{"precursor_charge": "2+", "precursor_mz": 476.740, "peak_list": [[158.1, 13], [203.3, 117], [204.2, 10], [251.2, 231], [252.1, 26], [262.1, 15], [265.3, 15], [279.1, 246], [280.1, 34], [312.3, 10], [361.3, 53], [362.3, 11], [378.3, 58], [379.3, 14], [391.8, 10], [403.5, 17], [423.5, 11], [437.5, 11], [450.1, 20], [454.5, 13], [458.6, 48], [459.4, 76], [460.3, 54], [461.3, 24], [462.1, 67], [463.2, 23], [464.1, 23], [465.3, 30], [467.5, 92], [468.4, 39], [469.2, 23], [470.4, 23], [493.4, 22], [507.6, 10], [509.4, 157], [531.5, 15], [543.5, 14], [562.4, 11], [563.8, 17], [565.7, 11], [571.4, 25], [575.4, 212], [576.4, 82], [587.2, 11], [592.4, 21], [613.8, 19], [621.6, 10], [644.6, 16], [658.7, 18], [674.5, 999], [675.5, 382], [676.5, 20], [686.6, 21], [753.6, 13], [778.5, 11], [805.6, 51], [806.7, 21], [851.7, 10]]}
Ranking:
- FMVDVWR 99%
PTMs: none; Monoisotopic mass: 951.4637 Da; Bonds covered: 5 of 6; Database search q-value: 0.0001; Neutral mass: 951.465 Da
Ions assigned:
a2	251.2
b2	279.1
y2	361.3
y2 M+1	362.3
b3	378.3
b3 M+1	379.3
a4	465.3
precursor-H2O++	467.5
b4	493.4
y4	575.4
y4 M+1	576.4
b5	592.4
y5	674.5
y5 M+1	675.5
y6	805.6
y6 M+1	806.7

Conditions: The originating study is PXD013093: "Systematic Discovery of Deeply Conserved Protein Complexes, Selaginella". The sample was sourced from Selaginella moellendorffii. The peptides result from digestion with trypsin. Recorded on Orbitrap Fusion Lumos. Expect fragment mass errors of up to 0.5 m/z.